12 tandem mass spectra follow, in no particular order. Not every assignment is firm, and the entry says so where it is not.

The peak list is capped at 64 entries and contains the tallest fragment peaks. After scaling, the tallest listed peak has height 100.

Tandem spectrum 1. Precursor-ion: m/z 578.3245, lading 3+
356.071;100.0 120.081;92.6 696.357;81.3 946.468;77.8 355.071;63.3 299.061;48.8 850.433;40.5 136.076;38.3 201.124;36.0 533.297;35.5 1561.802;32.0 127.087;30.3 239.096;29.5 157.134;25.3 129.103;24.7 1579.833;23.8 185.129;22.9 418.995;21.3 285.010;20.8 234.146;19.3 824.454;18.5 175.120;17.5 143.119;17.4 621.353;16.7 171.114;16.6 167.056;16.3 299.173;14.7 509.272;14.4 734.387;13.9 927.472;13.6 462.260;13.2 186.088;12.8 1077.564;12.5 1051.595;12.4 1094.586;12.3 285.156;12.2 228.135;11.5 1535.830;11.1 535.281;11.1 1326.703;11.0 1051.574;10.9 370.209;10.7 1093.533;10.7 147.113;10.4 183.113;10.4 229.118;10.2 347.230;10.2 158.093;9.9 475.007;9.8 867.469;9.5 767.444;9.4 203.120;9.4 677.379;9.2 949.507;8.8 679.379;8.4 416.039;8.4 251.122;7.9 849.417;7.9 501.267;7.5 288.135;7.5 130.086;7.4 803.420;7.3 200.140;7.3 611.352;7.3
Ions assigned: none
Candidate: unknown
Observed mass: 1731.952 Da

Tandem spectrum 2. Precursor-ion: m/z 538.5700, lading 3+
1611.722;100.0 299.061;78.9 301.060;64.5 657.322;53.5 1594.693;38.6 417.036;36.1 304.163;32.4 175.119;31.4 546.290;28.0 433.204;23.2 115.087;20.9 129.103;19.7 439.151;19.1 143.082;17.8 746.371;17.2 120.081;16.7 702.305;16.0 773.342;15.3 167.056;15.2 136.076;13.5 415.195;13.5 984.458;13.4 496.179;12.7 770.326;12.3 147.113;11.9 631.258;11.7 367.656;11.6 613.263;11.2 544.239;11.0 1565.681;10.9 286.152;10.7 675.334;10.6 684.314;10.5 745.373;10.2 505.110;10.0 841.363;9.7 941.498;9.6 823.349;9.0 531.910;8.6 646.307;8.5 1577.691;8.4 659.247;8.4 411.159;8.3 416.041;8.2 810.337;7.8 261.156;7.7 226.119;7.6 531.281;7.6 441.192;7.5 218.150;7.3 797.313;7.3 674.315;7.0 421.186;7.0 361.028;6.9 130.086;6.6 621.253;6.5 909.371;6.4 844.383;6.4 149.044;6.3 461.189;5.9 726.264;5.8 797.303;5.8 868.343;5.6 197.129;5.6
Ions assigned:
y(1)	175.119
b(2)	286.152
y(2)	304.163
b(3)	415.195
y(7) 2+	421.186
y(3)	433.204
b(4)	544.239
y(4)	546.290
b(5)-H2O	613.263
a(6)	674.315
b(6)	702.305
y(6)	770.326
b(7)	773.342
y(7)-H2O	823.349
y(7)	841.363
b(8)	844.383
Candidate: REEESAAAAEIEER, carrying an aluminium ion in place of three protons (+23.958 Da) at an undetermined site
Confidence: fairly confident
Protein: DNA-binding protein (hns, A0A144I9W2); Location: 41-54; Taxon: Enterobacter cloacae; Observed mass: 1612.688 Da

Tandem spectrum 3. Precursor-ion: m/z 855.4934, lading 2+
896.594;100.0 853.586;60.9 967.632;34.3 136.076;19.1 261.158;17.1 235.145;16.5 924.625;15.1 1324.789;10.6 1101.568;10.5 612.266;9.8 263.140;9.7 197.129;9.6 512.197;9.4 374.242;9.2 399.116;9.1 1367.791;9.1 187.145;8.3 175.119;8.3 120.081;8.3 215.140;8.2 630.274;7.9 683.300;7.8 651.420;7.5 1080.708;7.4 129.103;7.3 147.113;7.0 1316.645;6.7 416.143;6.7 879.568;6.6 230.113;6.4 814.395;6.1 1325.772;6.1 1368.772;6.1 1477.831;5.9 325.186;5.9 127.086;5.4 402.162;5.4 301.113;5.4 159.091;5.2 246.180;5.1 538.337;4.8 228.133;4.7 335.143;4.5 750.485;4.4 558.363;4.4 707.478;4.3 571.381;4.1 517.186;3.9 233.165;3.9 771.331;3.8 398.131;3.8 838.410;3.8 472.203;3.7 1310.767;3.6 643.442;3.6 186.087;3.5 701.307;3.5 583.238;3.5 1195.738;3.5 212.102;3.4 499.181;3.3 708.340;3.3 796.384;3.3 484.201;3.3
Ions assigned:
y(1)-H2O	129.103
y(1)	147.113
QG internal	186.087
a(2)	187.145
b(2)-H2O	197.129
TQ-H2O internal	212.102
b(2)	215.140
TQ internal	230.113
y(2)	246.180
QGD internal	301.113
b(3)-H2O	325.186
TQGD internal	402.162
QGDD internal	416.143
PGVLK[+43.0058] internal	538.337
b(6)-H2O	612.266
b(6)	630.274
y(5)	643.442
PGVLK[+43.0058]I internal	651.420
b(8)-H2O	796.384
b(8)	814.395
y(8)-NH3	879.568
y(8)	896.594
y(9)	967.632
y(10)	1080.708
y(11)	1195.738
y(12)	1310.767
y(13)	1367.791
y(14)-H2O	1477.831
Candidate: ITQGDDLAPGVLK[+43.0058]IVK
Confidence: fairly confident
Calculated mass: 1708.9723 Da; Precursor mass error: -0.1 ppm; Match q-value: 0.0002; Observed mass: 1708.972 Da

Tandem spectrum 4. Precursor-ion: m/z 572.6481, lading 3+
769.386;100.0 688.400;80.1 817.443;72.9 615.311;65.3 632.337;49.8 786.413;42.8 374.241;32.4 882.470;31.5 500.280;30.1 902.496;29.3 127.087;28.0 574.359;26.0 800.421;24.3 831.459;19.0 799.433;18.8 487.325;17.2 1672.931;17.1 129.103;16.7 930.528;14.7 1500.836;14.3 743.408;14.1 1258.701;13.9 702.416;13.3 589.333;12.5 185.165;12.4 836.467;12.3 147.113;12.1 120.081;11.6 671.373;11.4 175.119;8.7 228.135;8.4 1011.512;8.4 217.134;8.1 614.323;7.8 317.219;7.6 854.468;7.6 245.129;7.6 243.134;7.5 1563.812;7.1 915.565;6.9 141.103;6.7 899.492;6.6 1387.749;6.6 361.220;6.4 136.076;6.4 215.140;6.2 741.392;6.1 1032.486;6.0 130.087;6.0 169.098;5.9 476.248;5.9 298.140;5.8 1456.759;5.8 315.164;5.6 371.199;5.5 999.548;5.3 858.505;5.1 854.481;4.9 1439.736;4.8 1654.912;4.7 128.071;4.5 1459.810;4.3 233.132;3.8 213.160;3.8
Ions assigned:
y(1)-H2O	129.103
y(1)-NH3	130.087
y(1)	147.113
EL-CO internal	215.140
LGG internal	228.135
EL internal	243.134
NSL internal	315.164
y(3)	317.219
y(4)	374.241
y(5)	487.325
b(4)	500.280
y(6)	574.359
b(5)	615.311
y(7)-NH3	671.373
y(7)	688.400
b(6)-NH3	769.386
b(6)	786.413
y(8)-H2O	799.433
y(8)-NH3	800.421
y(8)	817.443
b(7)-NH3	882.470
b(7)	899.492
y(9)	930.528
b(8)-NH3	1011.512
Candidate: TRELDK[+43.0058]LENSLGGIK
Confidence: fairly confident
Calculated mass: 1714.9214 Da; Precursor mass error: +0.6 ppm; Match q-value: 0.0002; Protein: Small ribosomal subunit protein uS2 (rpsB, A0A176X538); Location: 138-152; Taxon: Enterobacter cloacae; Observed mass: 1714.922 Da

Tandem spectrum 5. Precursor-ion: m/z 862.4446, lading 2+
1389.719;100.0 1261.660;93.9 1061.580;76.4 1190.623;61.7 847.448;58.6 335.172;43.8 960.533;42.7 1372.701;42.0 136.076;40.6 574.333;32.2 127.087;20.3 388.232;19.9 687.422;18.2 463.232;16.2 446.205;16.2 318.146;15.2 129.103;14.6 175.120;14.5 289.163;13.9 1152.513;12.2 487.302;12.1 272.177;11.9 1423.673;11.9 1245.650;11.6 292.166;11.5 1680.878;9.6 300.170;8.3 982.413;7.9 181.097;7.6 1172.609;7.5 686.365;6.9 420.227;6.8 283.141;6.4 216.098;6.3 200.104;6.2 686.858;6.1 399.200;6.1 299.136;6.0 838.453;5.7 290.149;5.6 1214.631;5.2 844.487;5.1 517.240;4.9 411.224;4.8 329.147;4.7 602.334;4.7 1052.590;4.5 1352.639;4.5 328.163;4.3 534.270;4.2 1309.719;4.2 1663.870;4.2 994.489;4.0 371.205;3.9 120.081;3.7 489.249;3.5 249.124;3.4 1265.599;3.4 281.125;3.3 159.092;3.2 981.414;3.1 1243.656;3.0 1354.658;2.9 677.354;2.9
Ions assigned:
immonium Y	136.076
y(1)	175.120
QA internal	200.104
y(2)	289.163
K[+43.0058]Q internal	300.170
b(2)-NH3	318.146
QAE internal	329.147
b(2)	335.172
y(3)-NH3	371.205
y(3)	388.232
b(3)-NH3	446.205
b(3)	463.232
y(4)	487.302
b(4)-NH3	517.240
b(4)	534.270
y(5)	574.333
y(12)-H2O 2+	686.365
y(6)	687.422
y(7)	847.448
y(8)	960.533
y(9)	1061.580
y(10)-H2O	1172.609
y(10)	1190.623
y(11)-H2O	1243.656
y(11)	1261.660
y(12)-NH3	1372.701
y(12)	1389.719
Candidate: YK[+43.0058]QAETLC[+57.0215]LSVVNR
Confidence: fairly confident
Calculated mass: 1722.8723 Da; Precursor mass error: +1.4 ppm; Protein: SEC-C domain-containing protein (HWQ14_16325, A0A7H8UI14); Location: 715-728; Taxon: Enterobacter cloacae; Observed mass: 1722.875 Da

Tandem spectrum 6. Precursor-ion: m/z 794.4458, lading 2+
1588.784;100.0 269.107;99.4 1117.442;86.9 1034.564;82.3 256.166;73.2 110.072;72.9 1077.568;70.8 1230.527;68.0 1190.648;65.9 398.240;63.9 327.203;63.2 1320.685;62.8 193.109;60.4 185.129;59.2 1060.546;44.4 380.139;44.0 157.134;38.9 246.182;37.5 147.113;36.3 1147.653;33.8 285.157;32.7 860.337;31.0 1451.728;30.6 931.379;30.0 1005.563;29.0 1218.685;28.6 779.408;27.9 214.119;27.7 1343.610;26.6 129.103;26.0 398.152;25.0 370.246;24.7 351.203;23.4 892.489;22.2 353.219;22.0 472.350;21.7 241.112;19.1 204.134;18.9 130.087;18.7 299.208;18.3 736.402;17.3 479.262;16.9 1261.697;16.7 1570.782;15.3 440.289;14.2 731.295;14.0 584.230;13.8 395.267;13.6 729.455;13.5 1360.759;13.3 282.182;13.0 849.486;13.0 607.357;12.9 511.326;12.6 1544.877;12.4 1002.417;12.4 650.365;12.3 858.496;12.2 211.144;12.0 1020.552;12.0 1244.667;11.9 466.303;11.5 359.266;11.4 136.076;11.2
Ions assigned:
y(1)-H2O	129.103
y(1)-NH3	130.087
y(1)	147.113
a(2)	157.134
b(2)	185.129
y(2)	204.134
AAA internal	214.119
b(3)	256.166
a(4)	299.208
b(4)	327.203
y(3)	351.203
a(5)	370.246
b(5)	398.240
y(4)	479.262
b(6)	511.326
y(5)	650.365
y(6)	779.408
y(7)	892.489
y(8)	1020.552
y(9)-NH3	1060.546
y(9)	1077.568
y(10)	1190.648
y(11)-NH3	1244.667
y(11)	1261.697
Candidate: ALAAALGQIEK[+43.0058]QFGK
Confidence: fairly confident
Calculated mass: 1586.8780 Da; Precursor mass error: -0.6 ppm; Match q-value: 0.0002; Protein: Protein RecA (recA, A0AB37VF55); Location: 10-24; Taxon: Enterobacter cloacae; Observed mass: 1586.877 Da

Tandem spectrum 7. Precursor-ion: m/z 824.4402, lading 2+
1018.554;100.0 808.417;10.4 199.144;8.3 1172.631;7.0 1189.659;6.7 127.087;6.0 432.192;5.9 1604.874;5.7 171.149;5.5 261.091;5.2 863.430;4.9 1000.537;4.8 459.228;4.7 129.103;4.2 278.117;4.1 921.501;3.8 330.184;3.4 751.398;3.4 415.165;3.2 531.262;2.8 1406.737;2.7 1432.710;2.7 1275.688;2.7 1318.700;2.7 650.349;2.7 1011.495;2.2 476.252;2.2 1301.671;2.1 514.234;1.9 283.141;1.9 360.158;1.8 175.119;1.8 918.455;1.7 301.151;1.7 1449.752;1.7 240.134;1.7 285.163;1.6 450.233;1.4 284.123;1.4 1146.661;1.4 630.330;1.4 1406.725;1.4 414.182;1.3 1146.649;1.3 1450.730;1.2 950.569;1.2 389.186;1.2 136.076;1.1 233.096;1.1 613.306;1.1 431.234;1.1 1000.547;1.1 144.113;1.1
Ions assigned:
a(2)	171.149
y(1)	175.119
b(2)	199.144
ME-CO internal	233.096
ME internal	261.091
EK[+43.0058]-H2O internal	283.141
EK[+43.0058] internal	301.151
b(3)	330.184
VME internal	360.158
MEK[+43.0058]-H2O internal	414.182
a(4)	431.234
MEK[+43.0058] internal	432.192
y(4)	450.233
b(4)	459.228
VMEK[+43.0058] internal	531.262
b(5)-NH3	613.306
b(5)	630.330
y(6)	650.349
y(7)	751.398
y(8)	808.417
y(9)	921.501
y(10)-H2O	1000.537
y(10)	1018.554
y(11)-NH3	1172.631
y(11)	1189.659
y(12)-NH3	1301.671
y(12)	1318.700
y(13)-NH3	1432.710
y(13)	1449.752
Candidate: VVMEK[+43.0058]PLGTSLSTSR
Confidence: fairly confident
Calculated mass: 1646.8662 Da; Precursor mass error: -0.2 ppm; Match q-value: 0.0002; Observed mass: 1646.866 Da

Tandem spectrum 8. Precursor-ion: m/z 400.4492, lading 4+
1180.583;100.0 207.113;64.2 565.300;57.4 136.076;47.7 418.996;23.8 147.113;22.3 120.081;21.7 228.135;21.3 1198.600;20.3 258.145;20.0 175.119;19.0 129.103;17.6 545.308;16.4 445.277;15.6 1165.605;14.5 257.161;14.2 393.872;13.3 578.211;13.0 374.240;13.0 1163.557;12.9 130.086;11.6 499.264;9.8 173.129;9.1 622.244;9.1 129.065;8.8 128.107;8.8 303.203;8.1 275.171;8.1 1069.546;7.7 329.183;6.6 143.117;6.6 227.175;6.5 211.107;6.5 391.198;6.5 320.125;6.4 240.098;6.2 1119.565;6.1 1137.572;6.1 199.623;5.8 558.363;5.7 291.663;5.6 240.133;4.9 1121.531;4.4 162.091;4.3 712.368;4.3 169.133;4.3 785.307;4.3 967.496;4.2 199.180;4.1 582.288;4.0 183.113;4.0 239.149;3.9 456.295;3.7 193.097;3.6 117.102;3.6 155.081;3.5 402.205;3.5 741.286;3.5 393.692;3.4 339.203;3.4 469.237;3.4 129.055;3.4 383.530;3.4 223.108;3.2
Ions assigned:
y(1)-H2O	129.103
y(1)-NH3	130.086
immonium Y	136.076
y(1)	147.113
b(2)-NH3	211.107
b(2)	228.135
y(2)-H2O	257.161
y(2)-NH3	258.145
y(2)	275.171
b(3)	329.183
y(3)	374.240
y(4)	445.277
y(5)	558.363
b(6)	622.244
b(7)	785.307
Candidate: LNTPDGYQQLAVQK + an aluminium ion in place of three protons (+23.958 Da) (site open)
Confidence: fairly confident
Observed mass: 1597.768 Da

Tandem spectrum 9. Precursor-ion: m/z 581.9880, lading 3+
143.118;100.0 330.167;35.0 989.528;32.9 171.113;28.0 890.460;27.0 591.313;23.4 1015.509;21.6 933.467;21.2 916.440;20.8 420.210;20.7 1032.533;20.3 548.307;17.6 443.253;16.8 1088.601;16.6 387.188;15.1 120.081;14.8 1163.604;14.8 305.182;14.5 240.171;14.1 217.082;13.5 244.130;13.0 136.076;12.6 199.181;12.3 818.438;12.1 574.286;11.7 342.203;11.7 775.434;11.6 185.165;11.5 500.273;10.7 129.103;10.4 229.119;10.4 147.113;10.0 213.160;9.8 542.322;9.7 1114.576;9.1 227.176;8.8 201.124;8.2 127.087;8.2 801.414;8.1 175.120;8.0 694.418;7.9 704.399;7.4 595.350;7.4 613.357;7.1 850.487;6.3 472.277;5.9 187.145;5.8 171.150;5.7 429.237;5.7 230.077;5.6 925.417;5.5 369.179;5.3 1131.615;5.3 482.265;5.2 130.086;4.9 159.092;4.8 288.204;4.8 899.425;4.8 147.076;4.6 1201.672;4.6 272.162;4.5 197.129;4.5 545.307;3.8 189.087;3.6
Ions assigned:
y(1)-H2O	129.103
y(1)-NH3	130.086
a(2)	143.118
y(1)	147.113
b(2)	171.113
LV-CO internal	185.165
TD-CO internal	189.087
IL-CO internal	199.181
DI-CO internal	201.124
LV internal	213.160
TD internal	217.082
IL internal	227.176
DI internal	229.119
DN internal	230.077
b(3)	272.162
y(3)	305.182
ITD internal	330.167
DIL internal	342.203
b(4)-H2O	369.179
b(4)	387.188
y(4)	420.210
ITDI internal	443.253
a(5)	472.277
b(5)-H2O	482.265
b(5)	500.273
y(5)-NH3	574.286
y(5)	591.313
b(6)-H2O	595.350
b(6)	613.357
b(7)-H2O	694.418
y(6)	704.399
y(7)-NH3	801.414
y(7)	818.438
y(8)-NH3	916.440
y(8)	933.467
y(9)-NH3	1015.509
y(9)	1032.533
y(10)-NH3	1114.576
y(10)	1131.615
Candidate: GITDILVVDNLK[+43.0058]DGTK
Confidence: fairly confident
Calculated mass: 1742.9414 Da; Precursor mass error: +0.4 ppm; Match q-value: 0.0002; Observed mass: 1742.942 Da

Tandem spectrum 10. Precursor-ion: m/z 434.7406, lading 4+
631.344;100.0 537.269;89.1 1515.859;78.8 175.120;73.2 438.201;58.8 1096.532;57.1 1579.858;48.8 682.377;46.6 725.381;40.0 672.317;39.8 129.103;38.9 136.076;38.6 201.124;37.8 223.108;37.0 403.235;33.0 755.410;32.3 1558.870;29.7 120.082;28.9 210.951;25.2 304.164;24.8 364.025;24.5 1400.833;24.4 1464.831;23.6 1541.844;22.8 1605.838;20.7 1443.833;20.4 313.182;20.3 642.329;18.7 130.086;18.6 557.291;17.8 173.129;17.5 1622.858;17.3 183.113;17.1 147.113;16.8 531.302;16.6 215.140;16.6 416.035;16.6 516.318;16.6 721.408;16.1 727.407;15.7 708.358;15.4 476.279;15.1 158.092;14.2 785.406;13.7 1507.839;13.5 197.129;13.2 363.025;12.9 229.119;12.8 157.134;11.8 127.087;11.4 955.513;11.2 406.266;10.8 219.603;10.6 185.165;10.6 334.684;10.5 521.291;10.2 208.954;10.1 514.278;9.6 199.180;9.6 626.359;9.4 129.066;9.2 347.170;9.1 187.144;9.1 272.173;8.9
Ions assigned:
y(1)-NH3	158.092
y(1)	175.120
a(2)	201.124
b(2)	229.119
y(5) 2+	334.684
y(8) 2+	476.279
y(4)-NH3	514.278
y(4)	531.302
y(6)-NH3	708.358
y(6)	725.381
b(7)	785.406
y(13)-CH4SO	1443.833
y(13)	1507.839
y(14)-NH3	1605.838
y(14)	1622.858
Candidate: LDGRPVM[+15.9949]IIGHQK[+43.0058]GR
Confidence: fairly confident
Calculated mass: 1734.9312 Da; Precursor mass error: +1.2 ppm; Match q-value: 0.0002; Protein: Acetyl-coenzyme A carboxylase carboxyl transferase subunit alpha (accA, A0A3R8ZY51); Location: 108-122; Taxon: Enterobacter cloacae; Observed mass: 1734.933 Da

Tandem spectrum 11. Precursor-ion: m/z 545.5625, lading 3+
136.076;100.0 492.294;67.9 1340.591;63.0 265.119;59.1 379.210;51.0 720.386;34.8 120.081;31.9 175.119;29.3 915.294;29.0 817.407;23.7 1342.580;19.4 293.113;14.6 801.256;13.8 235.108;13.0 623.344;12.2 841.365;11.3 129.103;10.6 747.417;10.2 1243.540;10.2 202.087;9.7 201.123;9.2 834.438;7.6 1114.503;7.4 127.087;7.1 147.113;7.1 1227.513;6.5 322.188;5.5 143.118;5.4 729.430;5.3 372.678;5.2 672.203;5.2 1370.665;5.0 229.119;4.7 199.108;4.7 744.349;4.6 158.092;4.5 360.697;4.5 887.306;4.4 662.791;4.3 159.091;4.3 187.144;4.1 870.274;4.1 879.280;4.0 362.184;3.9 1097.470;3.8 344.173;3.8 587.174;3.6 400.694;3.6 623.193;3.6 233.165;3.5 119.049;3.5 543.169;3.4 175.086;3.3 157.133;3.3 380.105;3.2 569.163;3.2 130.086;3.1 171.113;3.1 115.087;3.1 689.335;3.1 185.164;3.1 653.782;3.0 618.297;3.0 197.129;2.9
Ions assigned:
immonium F	120.081
immonium Y	136.076
LG-CO internal	143.118
y(1)-NH3	158.092
LG internal	171.113
y(1)	175.119
a(2)	265.119
b(2)	293.113
y(2)	322.188
y(6) 2+	360.697
y(3)-NH3	362.184
y(3)	379.210
PEE[+23.9581] internal	380.105
y(4)	492.294
PEE[+23.9581]EN internal	623.193
y(5)	623.344
y(11)-H2O 2+	662.791
b(5)	672.203
y(6)	720.386
b(6)	801.256
y(7)-NH3	817.407
y(7)	834.438
a(7)	887.306
b(7)	915.294
y(10)-H2O	1227.513
y(11)	1342.580
Candidate: YEPEEENPMLGFR + an aluminium ion in place of three protons (+23.958 Da) (site open)
Confidence: fairly confident
Observed mass: 1633.666 Da

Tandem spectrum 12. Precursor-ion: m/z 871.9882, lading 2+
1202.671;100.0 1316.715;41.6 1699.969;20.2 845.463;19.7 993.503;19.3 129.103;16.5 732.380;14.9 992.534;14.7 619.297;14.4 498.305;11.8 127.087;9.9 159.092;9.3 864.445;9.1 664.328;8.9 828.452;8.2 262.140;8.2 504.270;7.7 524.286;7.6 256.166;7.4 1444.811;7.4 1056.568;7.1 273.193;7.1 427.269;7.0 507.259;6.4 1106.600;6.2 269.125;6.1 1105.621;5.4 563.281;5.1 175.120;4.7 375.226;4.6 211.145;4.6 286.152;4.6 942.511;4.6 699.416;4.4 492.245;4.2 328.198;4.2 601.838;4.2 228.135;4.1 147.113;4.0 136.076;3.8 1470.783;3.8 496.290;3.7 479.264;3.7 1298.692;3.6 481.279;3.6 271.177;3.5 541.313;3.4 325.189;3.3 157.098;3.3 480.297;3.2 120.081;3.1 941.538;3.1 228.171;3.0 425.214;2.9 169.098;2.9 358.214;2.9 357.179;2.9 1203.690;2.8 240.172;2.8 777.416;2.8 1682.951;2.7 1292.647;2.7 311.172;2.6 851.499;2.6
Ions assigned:
immonium F	120.081
a(2)	129.103
y(1)	147.113
b(2)	157.098
PL internal	211.145
a(3)	228.171
b(3)	256.166
y(2)	262.140
VK[+43.0058] internal	271.177
K[+43.0058]N internal	286.152
NPL internal	325.189
GVK[+43.0058] internal	328.198
PLF internal	358.214
y(3)	375.226
b(4)	427.269
K[+43.0058]NPL internal	496.290
y(4)	504.270
b(5)-NH3	524.286
b(5)	541.313
y(10) 2+	601.838
y(5)	619.297
y(6)	732.380
y(7)	845.463
y(8)	992.534
y(9)	1105.621
y(10)	1202.671
y(11)-H2O	1298.692
y(11)	1316.715
y(12)-NH3	1470.783
Candidate: VGVK[+43.0058]NPLFLLDEIDK
Confidence: fairly confident
Calculated mass: 1741.9614 Da; Precursor mass error: +0.2 ppm; Observed mass: 1741.962 Da

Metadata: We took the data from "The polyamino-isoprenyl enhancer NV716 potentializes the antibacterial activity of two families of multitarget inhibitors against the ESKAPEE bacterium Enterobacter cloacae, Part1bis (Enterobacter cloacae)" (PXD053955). The sample was obtained from Enterobacter cloacae. The digestion used trypsin. The instrument used was Q Exactive Plus. Multiply charged fragments may be listed at their singly charged m/z, since the data were charge-deconvoluted.